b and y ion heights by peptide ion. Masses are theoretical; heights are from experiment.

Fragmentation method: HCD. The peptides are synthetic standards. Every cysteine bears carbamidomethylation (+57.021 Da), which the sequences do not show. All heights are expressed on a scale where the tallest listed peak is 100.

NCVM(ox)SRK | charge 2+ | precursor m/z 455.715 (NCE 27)
147.113 16 y1
275.081 66 b2
318.679 6 y5^2
374.149 20 b3
390.246 15 y3
398.694 73 y6^2
537.281 47 y4
636.350 100 y5
764.318 5 b6
796.380 14 y6

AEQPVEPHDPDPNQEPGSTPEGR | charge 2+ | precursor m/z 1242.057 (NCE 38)
175.119 4 y1
201.087 8 b2
232.140 12 y2
329.146 16 b3
426.198 5 b4
458.236 15 y4
525.267 1 b5
559.283 4 y5
646.315 3 y6
654.309 5 b6
703.337 2 y7
800.390 54 y8
866.880 2 y16^2
888.421 1 b8
915.406 6 y17^2
929.432 6 y9
1003.448 5 b9
1057.491 4 y10
1077.988 1 y20^2
1215.528 3 b11
1268.587 100 y12
1480.666 26 y14
1595.693 1 y15

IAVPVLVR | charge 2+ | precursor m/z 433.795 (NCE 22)
185.128 66 b2
284.197 25 b3
292.200 56 y5^2
341.734 34 y6^2
387.271 2 y3
486.340 3 y4
583.393 100 y5
682.461 14 y6
753.498 7 y7

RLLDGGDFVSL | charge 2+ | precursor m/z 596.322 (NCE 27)
132.102 14 y1
219.134 87 y2
318.202 4 y3
364.190 3 b7^2
383.277 3 b3
437.725 8 b8^2
487.259 5 b9^2
498.303 7 b4
530.775 19 b10^2
727.373 36 b7
874.442 80 b8
973.510 100 b9
1060.542 11 b10

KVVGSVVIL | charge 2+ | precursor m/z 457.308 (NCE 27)
132.102 29 y1
228.171 2 b2
245.186 44 y2
327.239 4 b3
335.218 3 b7^2
471.293 4 b5
570.361 34 b6
669.429 100 b7
782.513 24 b8

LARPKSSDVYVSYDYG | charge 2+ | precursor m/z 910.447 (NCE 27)
239.103 16 y2
341.230 11 b3
354.130 6 y3
477.772 6 b9^2
517.193 8 y4
559.304 23 b10^2
566.377 3 b5
604.225 7 y5
608.838 24 b11^2
652.354 16 b12^2
703.293 4 y6
733.886 10 b13^2
791.399 100 b14^2
855.468 14 b8
866.357 4 y7
872.931 14 b15^2
954.537 16 b9
1117.600 22 b10
1216.668 38 b11
1303.700 11 b12
1466.764 4 b13
1581.791 7 b14

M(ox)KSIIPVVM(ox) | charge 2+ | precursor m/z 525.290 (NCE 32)
166.053 100 y1
265.122 60 y2
276.138 4 b2
343.699 1 b6^2
364.190 2 y3
393.233 4 b7^2
461.243 31 y4
476.254 8 b4
589.338 12 b5
785.459 10 b7
884.527 5 b8

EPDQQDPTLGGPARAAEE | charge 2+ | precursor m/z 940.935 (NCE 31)
148.060 3 y1
227.103 2 b2
277.103 2 y2
575.278 10 y5
584.801 4 y12^2
598.247 4 b5
646.315 2 y6
713.274 6 b6
743.368 15 y7
800.390 22 y8
802.887 2 b16^2
857.411 64 y9
876.413 4 y17^2
970.495 18 y10
1071.543 13 y11
1168.596 100 y12
1283.623 28 y13
1411.681 7 y14
1539.740 2 y15

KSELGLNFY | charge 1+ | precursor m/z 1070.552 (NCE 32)
182.081 2 y1
216.134 16 b2
329.150 15 y2
345.177 22 b3
443.193 7 y3
458.261 42 b4
515.282 47 b5
628.366 100 b6
726.382 8 y6
742.409 45 b7
855.425 2 y7
889.478 32 b8

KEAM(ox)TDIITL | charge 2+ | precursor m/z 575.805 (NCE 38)
132.102 44 y1
233.150 100 y2
258.145 5 b2
289.136 2 b5^2
329.182 6 b3
346.650 7 b6^2
476.217 6 b4
577.265 8 b5
692.292 72 b6
805.376 66 b7
918.460 16 b8